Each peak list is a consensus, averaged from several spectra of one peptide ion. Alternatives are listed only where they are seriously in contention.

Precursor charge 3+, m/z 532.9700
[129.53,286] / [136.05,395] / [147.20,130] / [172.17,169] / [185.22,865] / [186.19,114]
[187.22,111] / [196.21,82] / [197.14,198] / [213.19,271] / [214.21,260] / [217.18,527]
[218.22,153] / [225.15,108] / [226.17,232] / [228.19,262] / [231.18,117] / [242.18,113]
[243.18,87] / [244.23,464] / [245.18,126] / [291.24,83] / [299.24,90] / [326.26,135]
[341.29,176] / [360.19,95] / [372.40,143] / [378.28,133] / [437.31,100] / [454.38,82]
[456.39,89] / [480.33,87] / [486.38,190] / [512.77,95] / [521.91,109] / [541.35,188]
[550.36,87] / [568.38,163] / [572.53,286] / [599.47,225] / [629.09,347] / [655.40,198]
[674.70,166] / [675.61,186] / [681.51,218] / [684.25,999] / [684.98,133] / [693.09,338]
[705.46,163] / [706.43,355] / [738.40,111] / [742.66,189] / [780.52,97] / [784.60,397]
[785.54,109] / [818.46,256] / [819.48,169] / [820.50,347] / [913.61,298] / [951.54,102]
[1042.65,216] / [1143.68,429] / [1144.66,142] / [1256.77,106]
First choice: IVQLTEEGQLNKPK
Certainty: 0.99
Alternatives: nothing close
Modified residues: none
Molecular formula: C70H121N19O23
Monoisotopic mass: 1595.8883 Da
Cleavages seen: 12 of 13
Order not shown by the fragments: G8-Q9
Peak labels: 147.20: y1+, 185.22: a2+, 213.19: b2+, 244.23: y2+, 341.29: b3+, 372.40: y3+, 437.31: b4-NH3+, 454.38: b4+, 486.38: y4+, 521.91: y9++, 572.53: y10++, 599.47: y5+, 629.09: y11++, 693.09: y12++, 742.66: y13++, 784.60: y7+, 785.54: y7+ iso1, 913.61: y8+, 1042.65: y9+, 1143.68: y10+, 1144.66: y10+ iso1, 1256.77: y11+

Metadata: Source species: Zea mays. Fragmented by HCD. MS2 resolution: low (0.5 m/z tolerance).